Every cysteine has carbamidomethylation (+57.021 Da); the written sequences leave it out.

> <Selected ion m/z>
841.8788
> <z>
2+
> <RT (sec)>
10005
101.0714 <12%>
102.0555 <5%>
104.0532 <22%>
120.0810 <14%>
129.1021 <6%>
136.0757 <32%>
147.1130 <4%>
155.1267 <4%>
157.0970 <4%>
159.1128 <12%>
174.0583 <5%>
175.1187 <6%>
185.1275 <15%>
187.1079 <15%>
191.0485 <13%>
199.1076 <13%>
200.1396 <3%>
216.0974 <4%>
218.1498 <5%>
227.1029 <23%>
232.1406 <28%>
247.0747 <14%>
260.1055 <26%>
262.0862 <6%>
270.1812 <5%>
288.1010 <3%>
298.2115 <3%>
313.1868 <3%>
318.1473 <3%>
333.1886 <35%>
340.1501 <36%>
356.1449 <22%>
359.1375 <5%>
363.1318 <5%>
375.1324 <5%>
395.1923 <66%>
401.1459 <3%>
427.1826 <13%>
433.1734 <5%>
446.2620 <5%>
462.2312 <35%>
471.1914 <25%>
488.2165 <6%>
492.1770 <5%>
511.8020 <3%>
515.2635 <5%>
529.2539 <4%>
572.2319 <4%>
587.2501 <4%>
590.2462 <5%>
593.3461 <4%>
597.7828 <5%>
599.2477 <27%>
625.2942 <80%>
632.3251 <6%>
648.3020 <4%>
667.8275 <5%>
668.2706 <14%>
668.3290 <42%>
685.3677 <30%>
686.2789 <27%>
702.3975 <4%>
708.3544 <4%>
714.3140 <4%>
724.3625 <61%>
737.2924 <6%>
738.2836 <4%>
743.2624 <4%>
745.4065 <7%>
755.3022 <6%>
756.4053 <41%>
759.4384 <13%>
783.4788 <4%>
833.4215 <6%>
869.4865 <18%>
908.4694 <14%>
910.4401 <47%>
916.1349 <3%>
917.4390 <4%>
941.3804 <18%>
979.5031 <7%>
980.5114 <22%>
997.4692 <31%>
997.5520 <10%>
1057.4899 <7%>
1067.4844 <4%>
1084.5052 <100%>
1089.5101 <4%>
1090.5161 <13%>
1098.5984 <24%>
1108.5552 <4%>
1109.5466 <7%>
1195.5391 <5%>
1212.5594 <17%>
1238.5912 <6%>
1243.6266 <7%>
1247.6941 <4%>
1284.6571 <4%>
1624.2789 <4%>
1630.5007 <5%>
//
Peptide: (-17.03)-QLDMQSSWVYETGR (confidence 99%)
Mods: cyclisation to pyroglutamate on the N-terminus | Elemental formula: C73H107N19O25S | Monoisotopic mass: 1681.7406 Da | Share of listed intensity explained: 52% | From protein: Zinc finger CCCH domain-containing protein 14 (ZC3H14, Q6PJT7) | Order not shown by the fragments: Q1-D3
Fragment annotation: 101.0714 [imm(Q)], 102.0555 [imm(E)], 104.0532 [imm(M)], 136.0757 [imm(Y)], 175.1187 [y1], 216.0974 [internal QS], 232.1406 [y2], 247.0747 [internal DM], 260.1055 [internal MQ], 333.1886 [y3], 340.1501 [b3], 375.1324 [internal DMQ], 462.2312 [y4], 471.1914 [b4], 488.2165 [internal LDMQ], 597.7828 [y10-H2O^2], 599.2477 [b5], 625.2942 [y5], 668.2706 [b6-H2O], 686.2789 [b6], 724.3625 [y6], 755.3022 [b7-H2O], 910.4401 [y7], 941.3804 [b8-H2O], 997.4692 [y8], 1067.4844 [y9-NH3], 1084.5052 [y9], 1195.5391 [y10-NH3], 1212.5594 [y10]

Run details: The sample was obtained from Homo sapiens. Enzymatic digestion was performed using trypsin. Spectra were acquired by HCD fragmentation.